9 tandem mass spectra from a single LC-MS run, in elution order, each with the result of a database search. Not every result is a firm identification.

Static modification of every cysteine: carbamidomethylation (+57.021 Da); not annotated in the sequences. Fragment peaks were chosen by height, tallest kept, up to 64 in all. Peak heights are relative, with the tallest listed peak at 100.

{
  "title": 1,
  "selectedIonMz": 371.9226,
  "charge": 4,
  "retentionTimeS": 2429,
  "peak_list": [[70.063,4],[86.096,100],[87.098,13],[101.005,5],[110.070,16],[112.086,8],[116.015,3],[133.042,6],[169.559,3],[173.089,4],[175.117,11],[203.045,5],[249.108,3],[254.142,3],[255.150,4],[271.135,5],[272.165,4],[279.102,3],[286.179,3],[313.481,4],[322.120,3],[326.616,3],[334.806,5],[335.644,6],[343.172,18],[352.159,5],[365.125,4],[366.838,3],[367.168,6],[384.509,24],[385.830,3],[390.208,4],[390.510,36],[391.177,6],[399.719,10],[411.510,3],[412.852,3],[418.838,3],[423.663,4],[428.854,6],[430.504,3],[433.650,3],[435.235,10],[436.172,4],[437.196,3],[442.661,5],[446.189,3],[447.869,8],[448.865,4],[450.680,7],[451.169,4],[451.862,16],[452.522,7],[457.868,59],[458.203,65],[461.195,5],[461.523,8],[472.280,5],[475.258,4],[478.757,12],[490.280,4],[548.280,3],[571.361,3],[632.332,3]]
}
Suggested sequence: LSDLRDDLESQR with a calcium ion in place of two protons (+37.947 Da); the site is not settled
Match confidence: probable
Peaks accounted for: 86.096 immonium L/I; 87.098 immonium L/I M+1; 112.086 immonium R-NH3; 175.117 y1+; 279.102 y4++; 335.644 y5++; 390.208 y3+; 390.510 y9+++; 428.854 y10+++; 457.868 y11+++; 458.203 y11+++ M+1

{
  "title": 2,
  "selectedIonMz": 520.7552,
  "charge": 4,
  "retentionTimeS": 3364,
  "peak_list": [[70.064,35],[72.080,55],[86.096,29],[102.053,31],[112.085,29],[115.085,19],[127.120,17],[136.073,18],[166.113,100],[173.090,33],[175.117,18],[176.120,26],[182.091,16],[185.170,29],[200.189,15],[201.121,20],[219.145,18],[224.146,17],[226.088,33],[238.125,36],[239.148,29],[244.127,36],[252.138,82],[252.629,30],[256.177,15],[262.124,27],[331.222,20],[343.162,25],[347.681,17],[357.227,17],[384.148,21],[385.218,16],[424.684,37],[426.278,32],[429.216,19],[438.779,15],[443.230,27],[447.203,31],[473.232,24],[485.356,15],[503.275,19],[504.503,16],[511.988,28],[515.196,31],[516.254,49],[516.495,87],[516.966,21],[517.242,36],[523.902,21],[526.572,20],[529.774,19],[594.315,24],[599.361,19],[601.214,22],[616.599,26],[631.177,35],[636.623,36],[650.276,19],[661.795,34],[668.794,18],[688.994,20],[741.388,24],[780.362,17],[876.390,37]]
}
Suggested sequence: VREQVENELAELEGDRR with a potassium ion in place of a proton (+37.956 Da) (unlocalised)
Match confidence: probable
Peaks accounted for: 72.080 immonium V; 86.096 immonium L/I; 166.113 y2++; 175.117 y1+; 239.148 b2-NH3+; 252.138 y4++; 256.177 b2+; 331.222 y2+; 357.227 a3+; 385.218 b3+; 429.216 y3-NH3+; 447.203 b7++; 473.232 y8++; 503.275 y4+; 516.254 precursor-H2O++++; 516.495 precursor-NH3++++; 529.774 y9++; 594.315 y10++; 780.362 b13-H2O++

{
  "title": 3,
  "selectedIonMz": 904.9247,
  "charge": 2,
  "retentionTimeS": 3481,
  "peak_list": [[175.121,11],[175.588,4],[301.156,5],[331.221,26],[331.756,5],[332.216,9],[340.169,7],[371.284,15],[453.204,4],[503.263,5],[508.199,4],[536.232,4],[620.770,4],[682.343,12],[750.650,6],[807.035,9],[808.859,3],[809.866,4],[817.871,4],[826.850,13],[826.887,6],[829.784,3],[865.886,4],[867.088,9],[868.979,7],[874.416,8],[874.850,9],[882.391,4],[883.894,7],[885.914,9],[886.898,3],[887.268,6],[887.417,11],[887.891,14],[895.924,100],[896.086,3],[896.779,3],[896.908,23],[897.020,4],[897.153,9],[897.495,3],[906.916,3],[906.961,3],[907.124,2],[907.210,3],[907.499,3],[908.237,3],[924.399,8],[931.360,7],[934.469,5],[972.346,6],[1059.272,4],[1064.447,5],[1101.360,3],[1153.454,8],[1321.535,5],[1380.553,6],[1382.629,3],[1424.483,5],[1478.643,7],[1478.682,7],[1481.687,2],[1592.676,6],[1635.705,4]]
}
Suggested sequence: no peptide assigned

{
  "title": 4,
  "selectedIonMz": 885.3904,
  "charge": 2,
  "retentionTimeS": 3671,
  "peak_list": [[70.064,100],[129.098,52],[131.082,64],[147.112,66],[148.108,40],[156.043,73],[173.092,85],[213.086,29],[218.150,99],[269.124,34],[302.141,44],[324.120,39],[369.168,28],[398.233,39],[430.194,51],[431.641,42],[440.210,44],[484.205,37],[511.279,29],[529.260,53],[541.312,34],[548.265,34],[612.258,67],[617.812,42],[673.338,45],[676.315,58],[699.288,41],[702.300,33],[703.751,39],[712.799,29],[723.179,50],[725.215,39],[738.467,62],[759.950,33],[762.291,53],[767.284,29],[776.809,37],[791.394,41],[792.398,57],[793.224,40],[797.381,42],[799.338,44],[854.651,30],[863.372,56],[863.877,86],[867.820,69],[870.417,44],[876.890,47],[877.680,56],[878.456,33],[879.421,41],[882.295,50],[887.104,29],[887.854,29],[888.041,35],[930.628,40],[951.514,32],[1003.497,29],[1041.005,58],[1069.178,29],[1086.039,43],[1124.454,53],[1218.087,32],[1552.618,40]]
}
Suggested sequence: TAEQEADDIVEEAEAK + a sodium ion in place of a proton (+21.982 Da) (site open)
Match confidence: possible
Peaks accounted for: 147.112 y1+; 173.092 b2+; 218.150 y2+; 324.120 b3+; 529.260 y5-H2O+; 676.315 y6+; 767.284 b7+; 799.338 y14++; 876.890 precursor-NH3++; 882.295 b8+; 1003.497 y9+; 1552.618 b14+

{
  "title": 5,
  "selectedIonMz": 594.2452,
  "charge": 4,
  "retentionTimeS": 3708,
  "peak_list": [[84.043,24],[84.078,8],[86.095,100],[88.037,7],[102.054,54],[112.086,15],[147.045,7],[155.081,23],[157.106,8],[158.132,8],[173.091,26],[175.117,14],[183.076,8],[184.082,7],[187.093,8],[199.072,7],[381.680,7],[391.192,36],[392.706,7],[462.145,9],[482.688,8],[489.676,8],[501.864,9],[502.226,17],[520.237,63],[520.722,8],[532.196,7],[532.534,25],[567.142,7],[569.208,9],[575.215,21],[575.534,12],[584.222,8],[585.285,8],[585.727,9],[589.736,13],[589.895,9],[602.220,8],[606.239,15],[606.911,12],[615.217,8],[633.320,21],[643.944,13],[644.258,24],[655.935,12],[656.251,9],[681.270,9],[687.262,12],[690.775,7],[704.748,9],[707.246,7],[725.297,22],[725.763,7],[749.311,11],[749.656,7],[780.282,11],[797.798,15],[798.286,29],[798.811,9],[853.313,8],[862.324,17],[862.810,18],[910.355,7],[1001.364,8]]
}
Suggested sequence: EADEIRSEAEEEADELESER and a potassium ion in place of a proton (+37.956 Da), position not fixed by the fragments
Match confidence: possible
Peaks accounted for: 84.043 immonium E-H2O; 86.095 immonium L/I; 102.054 a1+; 112.086 immonium R-NH3; 173.091 a2+; 175.117 y1+; 183.076 b2-H2O+; 187.093 y3-H2O++; 381.680 y6++; 391.192 y3+; 502.226 y4-H2O+; 520.237 y4+; 589.736 precursor-H2O++++; 606.239 y15+++; 633.320 y5+; 643.944 y16+++; 687.262 y11++; 725.297 y18+++; 797.798 b14-H2O++; 798.286 b14-NH3++; 862.324 b15-H2O++; 862.810 b15-NH3++

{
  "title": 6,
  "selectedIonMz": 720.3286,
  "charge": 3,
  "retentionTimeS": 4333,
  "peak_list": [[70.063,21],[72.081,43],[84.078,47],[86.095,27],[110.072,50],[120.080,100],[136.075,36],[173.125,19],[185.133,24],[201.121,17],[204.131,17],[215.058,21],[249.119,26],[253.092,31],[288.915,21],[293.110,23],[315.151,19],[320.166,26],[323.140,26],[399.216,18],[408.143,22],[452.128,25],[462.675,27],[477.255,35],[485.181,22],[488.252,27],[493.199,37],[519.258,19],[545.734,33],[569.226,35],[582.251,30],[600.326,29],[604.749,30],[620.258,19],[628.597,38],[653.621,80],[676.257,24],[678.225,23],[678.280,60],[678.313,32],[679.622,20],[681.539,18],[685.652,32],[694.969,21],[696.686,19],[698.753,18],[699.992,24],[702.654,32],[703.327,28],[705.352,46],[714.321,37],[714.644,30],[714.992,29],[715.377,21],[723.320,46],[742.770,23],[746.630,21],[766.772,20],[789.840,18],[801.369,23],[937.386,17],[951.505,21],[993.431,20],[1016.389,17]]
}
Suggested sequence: SLHDEFGDDVAFVSVTNER plus a sodium ion in place of a proton (+21.982 Da), site not determined
Match confidence: possible
Peaks accounted for: 72.081 immonium V; 86.095 immonium L/I; 110.072 immonium H; 120.080 immonium F; 173.125 a2+; 201.121 b2+; 320.166 b3-H2O+; 519.258 y4+; 569.226 b10++; 582.251 b5+; 604.749 b11++; 653.621 y17+++; 678.280 b12++; 678.313 y12-H2O++; 705.352 y6+; 714.321 precursor-H2O+++; 714.644 precursor-NH3+++; 951.505 y8+

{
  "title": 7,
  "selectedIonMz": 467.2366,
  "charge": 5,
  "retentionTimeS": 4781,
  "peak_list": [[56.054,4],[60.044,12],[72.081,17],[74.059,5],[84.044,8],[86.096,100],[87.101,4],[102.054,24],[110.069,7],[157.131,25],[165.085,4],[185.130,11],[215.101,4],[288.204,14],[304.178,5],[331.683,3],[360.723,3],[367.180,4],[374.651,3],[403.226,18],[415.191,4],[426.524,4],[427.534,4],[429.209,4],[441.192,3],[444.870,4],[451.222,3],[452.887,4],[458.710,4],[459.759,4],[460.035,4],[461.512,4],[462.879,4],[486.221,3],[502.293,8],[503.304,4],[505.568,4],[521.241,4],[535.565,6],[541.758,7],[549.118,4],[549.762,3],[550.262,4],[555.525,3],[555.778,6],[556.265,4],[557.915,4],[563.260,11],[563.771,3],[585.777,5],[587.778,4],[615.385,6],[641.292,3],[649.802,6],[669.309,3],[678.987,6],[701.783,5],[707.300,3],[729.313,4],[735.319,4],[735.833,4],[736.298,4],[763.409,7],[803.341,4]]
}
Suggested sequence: LALEHALAGASEAGGTTELVDLR, carrying a calcium ion in place of two protons (+37.947 Da) at an undetermined site
Match confidence: possible
Peaks accounted for: 60.044 immonium S; 72.081 immonium V; 84.044 immonium E-H2O; 86.096 immonium L/I; 87.101 immonium L/I M+1; 102.054 immonium E; 110.069 immonium H; 157.131 a2+; 185.130 b2+; 288.204 y2+; 403.226 y3+; 502.293 y4+; 521.241 y9++; 549.762 y10++; 550.262 y10++ M+1; 615.385 y5+; 641.292 y12-NH3++; 649.802 y12++; 678.987 y20+++

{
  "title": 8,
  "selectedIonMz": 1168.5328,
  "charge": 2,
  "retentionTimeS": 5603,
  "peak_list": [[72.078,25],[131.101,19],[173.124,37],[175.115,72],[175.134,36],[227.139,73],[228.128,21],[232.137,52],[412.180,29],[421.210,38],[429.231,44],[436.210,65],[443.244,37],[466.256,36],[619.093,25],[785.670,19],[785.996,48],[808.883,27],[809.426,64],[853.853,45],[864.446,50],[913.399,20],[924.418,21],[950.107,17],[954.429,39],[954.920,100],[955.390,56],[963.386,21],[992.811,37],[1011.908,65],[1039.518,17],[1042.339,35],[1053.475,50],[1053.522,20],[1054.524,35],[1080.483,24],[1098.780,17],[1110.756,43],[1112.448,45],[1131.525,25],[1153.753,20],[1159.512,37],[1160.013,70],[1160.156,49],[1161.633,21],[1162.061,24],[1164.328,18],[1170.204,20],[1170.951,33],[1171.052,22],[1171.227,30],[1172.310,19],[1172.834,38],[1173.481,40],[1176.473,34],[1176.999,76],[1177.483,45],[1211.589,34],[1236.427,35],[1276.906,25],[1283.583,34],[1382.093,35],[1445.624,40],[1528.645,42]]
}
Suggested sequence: none found

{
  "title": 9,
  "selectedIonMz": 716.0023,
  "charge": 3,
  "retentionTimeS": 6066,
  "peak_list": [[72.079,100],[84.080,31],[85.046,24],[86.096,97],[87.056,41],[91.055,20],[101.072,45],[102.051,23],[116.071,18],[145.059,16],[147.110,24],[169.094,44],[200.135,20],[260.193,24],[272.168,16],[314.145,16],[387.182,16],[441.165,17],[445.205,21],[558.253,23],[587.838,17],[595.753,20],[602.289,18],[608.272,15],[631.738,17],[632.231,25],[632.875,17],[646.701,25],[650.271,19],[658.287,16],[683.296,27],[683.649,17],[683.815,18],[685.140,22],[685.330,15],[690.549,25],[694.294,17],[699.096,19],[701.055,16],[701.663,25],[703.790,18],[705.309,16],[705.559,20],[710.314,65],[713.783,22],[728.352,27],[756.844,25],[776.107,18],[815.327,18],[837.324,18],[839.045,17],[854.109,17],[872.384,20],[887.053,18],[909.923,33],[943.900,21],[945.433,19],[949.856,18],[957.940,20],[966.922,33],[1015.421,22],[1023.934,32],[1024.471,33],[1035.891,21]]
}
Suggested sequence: none found

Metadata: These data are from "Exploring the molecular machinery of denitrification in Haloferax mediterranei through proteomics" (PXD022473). Sampled organism(s): Haloferax mediterranei ATCC 33500. Conditions of this sample: strain: R-4 (ATCC 33500); material: membrane fraction (detergent micelles); genotype: wild type; treatment: anaerobic with 50 mM nitrate (denitrifying); time: 6 days anaerobic incubation; medium: 20% salt water with 0.5% yeast extract; extract: Triton X-100 solubilised membrane proteins; method: reversed-phase peptide LC, positive ESI QTOF, Auto MS/MS. Peptides were generated by digestion with trypsin. These are CID spectra.